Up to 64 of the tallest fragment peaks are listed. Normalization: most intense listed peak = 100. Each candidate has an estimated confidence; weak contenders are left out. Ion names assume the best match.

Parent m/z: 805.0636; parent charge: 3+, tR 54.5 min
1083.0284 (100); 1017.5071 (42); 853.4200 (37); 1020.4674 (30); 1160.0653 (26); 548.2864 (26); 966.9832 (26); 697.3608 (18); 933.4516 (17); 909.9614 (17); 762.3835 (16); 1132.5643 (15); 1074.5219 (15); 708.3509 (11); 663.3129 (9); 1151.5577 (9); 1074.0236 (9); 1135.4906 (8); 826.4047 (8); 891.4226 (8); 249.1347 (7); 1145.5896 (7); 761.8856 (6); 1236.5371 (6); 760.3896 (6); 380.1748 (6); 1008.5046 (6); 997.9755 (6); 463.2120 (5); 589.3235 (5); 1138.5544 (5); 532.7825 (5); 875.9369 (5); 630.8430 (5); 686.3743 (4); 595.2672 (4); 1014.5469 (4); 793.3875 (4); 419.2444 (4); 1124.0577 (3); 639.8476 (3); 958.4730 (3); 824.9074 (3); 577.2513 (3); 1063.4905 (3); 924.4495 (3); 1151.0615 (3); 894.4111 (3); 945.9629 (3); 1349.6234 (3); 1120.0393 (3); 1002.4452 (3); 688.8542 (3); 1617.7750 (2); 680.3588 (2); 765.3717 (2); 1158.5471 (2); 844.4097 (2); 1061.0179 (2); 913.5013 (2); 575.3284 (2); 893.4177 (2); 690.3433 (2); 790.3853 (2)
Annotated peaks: -
Candidate: none found

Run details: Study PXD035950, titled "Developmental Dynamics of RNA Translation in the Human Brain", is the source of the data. The sample was obtained from Homo sapiens. The peptides come from proteins digested with trypsin. The mass spectrometer used was LTQ Orbitrap Velos, with CID as the fragmentation method.